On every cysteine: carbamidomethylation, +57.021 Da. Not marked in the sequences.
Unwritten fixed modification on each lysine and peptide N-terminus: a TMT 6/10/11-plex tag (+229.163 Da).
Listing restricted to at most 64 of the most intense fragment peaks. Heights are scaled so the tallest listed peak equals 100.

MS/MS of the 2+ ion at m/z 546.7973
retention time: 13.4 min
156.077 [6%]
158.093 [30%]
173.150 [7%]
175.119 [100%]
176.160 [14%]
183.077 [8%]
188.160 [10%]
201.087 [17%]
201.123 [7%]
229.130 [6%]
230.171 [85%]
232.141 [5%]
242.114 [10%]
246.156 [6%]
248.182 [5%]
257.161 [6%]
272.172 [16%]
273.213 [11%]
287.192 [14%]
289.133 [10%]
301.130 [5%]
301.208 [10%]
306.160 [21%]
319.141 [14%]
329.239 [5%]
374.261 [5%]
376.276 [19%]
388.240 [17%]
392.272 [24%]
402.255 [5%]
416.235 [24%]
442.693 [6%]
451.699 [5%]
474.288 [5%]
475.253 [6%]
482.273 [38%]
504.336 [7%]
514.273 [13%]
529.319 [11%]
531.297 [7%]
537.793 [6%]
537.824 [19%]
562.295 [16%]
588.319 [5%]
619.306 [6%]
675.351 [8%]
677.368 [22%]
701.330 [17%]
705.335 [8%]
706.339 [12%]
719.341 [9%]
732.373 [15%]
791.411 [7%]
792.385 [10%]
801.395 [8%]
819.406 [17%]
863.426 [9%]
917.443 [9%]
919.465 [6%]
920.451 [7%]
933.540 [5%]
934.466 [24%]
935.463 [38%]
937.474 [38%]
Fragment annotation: {"175.119": "y1", "562.295": "y6", "792.385": "y8", "301.208": "b1", "402.255": "b2", "531.297": "b3", "588.319": "b4", "675.351": "b5", "732.373": "b6", "819.406": "b7", "158.093": "y1-NH3", "257.161": "y2-NH3", "801.395": "b7-H2O", "273.213": "a1", "374.261": "a2", "791.411": "a7", "537.793": "parent-H2O^2+", "230.171": "whole tag"}
Proposed sequence: ATEGSGSVR [99%]
Chemical formula: C41[13C]4H78N13[15N]O17
Calculated monoisotopic mass: 1091.5774 Da
Backbone bonds with an ion: 8 of 8
Neutral mass: 1091.580 Da
Residues the ladder does not order: none

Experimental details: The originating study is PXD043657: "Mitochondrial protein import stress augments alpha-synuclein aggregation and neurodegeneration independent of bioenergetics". The analysed material came from Mus musculus. Experimental condition: material: spinal cord, Triton X-100 insoluble fraction; extract: 0.5% Triton X-100 insoluble fraction. Peptides were produced with trypsin as the protease. The spectra were recorded on Orbitrap Fusion Lumos.